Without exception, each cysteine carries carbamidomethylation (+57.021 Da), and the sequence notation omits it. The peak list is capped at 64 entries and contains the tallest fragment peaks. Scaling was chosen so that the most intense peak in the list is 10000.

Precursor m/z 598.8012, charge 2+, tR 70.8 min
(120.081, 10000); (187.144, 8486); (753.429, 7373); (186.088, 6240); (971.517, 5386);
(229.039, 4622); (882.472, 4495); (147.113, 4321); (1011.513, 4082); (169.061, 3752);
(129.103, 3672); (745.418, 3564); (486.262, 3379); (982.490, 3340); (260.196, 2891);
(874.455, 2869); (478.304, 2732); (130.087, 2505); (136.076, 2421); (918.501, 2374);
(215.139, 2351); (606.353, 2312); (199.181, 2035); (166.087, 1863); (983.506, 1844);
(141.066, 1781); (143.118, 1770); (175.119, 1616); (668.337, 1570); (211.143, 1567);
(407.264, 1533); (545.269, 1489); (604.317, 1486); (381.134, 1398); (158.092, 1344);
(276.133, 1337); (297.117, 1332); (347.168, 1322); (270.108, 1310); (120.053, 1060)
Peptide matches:
* ANEEFQAFLK: very high, 99%
Modified residues: none; Mass error: +0.4 ppm; Backbone bonds with an ion: 8 of 9; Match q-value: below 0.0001; Species: Homo sapiens; Measured neutral mass: 1195.588 Da; Order taken from the database: A1-N2
Fragment assignments: y1 (147.113), y2 (260.196), y3 (407.264), y4 (478.304), y5 (606.353), y6 (753.429), y7 (882.472), y8 (1011.513), b2 (186.088), y1-H2O (129.103), y1-NH3 (130.087), b2-NH3 (169.061), b3-H2O (297.117), a2 (158.092), int. FQ (276.133), imm(F) (120.081)

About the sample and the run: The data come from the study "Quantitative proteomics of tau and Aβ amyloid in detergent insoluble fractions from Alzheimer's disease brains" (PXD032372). Sample origin: Homo sapiens. Experimental condition: material: frontal cortex; clinical group: Alzheimer's disease. The protease here was trypsin. Note that the data were acquired on Orbitrap Eclipse with HCD fragmentation.